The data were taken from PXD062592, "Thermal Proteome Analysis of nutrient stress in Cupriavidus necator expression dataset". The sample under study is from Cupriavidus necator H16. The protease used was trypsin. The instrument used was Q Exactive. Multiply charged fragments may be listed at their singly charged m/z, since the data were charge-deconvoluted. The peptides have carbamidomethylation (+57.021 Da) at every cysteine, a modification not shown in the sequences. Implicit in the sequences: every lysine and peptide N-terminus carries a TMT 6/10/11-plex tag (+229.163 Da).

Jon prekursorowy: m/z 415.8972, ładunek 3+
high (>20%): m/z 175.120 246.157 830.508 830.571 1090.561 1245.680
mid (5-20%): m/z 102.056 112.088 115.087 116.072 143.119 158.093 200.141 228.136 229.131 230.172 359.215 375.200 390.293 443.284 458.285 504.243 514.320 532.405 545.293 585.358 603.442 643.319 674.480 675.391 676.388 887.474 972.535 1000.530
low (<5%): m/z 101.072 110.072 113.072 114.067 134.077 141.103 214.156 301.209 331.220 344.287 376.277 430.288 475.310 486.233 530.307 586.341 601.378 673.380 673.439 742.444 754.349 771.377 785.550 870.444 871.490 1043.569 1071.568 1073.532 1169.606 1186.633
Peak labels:
* 175.120 = y1 +R
* 246.157 = y2 +A
* 375.200 = y3 +E
* 504.243 = y4 +E
* 887.474 = y7 +VQR
* 359.215 = b1 +E
* 458.285 = b2 +V
* 586.341 = b3 +Q
* 742.444 = b4 +R
* 871.490 = b5 +E
* 1000.530 = b6 +E
* 1071.568 = b7 +A
* 158.093 = y1-NH3
* 229.131 = y2-NH3
* 486.233 = y4-H2O
* 643.319 = y5-NH3
* 771.377 = y6-NH3
* 870.444 = y7-NH3
* 331.220 = a1
* 430.288 = a2
* 972.535 = a6
* 1043.569 = a7
* 1245.680 = precursor
* 101.072 = Q immonium
* 102.056 = E immonium
* 112.088 = R-NH3 immonium
* 230.172 = tag ion
Putative peptide: EVQREEAR, secure, 99%
Mods: only the fixed ones
Molecular formula: C48[13C]4H89N16[15N]O18
Precursor mass error: +1.7 ppm
Share of listed intensity explained: 51%
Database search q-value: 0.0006
Protein match: Small ribosomal subunit protein bS6 (rpsF, Q0K9E5)
Residues: 105-112
Measured neutral mass: 1244.670 Da